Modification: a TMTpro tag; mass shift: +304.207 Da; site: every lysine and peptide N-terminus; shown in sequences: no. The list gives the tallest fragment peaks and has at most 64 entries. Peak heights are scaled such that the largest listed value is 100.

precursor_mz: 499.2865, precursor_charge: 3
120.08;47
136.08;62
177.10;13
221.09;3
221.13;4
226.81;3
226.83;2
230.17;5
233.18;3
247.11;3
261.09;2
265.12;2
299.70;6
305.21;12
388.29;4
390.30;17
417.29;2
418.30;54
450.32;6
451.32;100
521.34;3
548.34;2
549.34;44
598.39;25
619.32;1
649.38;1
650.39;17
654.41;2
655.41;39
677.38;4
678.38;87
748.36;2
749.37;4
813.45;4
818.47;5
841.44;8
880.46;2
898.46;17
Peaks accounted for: 451.32: y1; 598.39: y2; 299.70: y2^2; 655.41: y3; 818.47: y4; 418.30: b1; 549.34: b2; 678.38: b3; 841.44: b4; 898.46: b5; 880.46: b5-H2O; 390.30: a1; 521.34: a2; 650.39: a3; 813.45: a4; 221.09: int. YG; 261.09: int. ME; 120.08: F immonium; 136.08: Y immonium; 305.21: whole tag
Peptide call: IMEYGFK 0.99
PTMs: only the fixed ones
Monoisotopic mass: 1494.8402 Da
Error: -1.7 ppm
Matched intensity: 90%
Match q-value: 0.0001
Protein match: DNA-directed RNA polymerase subunit beta' (rpoC, Q6MJ10)
Residues: 611-617
Protein's organism: Bdellovibrio bacteriovorus
Measured neutral mass: 1494.838 Da
Residues the ladder does not order: none

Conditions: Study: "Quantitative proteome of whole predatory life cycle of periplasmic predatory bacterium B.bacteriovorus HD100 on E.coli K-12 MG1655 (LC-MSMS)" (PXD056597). The sample material stems from Bdellovibrio bacteriovorus HD100. Sample details: strain: HD100 and K-12 MG1655; material: cell pellet; genotype: wild type; medium: Ca/HEPES buffer. Peptides were produced with trypsin as the protease. Acquired on Orbitrap Fusion Lumos.